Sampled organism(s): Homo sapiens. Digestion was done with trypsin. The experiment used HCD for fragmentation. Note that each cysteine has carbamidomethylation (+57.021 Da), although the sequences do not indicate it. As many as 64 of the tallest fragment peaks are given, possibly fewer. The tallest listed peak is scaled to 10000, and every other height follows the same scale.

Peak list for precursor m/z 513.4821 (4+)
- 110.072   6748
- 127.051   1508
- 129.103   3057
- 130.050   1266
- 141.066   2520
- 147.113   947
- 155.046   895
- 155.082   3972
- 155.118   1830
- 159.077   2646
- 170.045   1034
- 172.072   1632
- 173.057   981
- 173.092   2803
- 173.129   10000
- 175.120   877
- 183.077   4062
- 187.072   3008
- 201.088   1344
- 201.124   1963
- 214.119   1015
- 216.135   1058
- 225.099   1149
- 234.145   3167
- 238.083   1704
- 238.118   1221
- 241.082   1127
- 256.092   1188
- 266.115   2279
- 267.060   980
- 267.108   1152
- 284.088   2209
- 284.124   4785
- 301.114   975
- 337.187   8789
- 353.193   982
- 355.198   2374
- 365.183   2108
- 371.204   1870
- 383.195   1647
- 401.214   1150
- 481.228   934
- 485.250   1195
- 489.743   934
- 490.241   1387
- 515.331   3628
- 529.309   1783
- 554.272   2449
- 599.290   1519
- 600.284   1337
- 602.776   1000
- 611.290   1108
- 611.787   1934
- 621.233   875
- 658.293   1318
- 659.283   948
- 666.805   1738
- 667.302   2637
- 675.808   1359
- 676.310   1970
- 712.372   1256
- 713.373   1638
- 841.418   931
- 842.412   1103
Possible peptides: {"EATVNGEEN[Deamidated]GAHEINNHSK": 0.80, "EATVNGEENGAHEIN[Deamidated]NHSK": 0.15}
These differ only in where the modification sits.
Protein: F-box-like/WD repeat-containing protein TBL1Y (TBL1Y, Q9BQ87); Position in protein: 139-157
Fragment annotation under the best match: 110.072: Imm-H, 129.103: y1-H2O, 147.113: y1, 173.092: a2, 183.077: b2-H2O, 201.088: b2, 216.135: y2-H2O, 234.145: y2, 284.124: b3-H2O, 301.114: internal NGE, 353.193: y3-H2O, 371.204: y3, 383.195: b4-H2O, 481.228: y8-NH3²⁺, 485.250: y4, 489.743: y8²⁺, 599.290: y5, 602.776: y11-NH3²⁺, 611.290: y11²⁺, 666.805: y12-H2O²⁺, 667.302: y12-H2O²⁺ 13C, 675.808: y12²⁺, 676.310: y12²⁺ 13C, 712.372: y6, 841.418: y7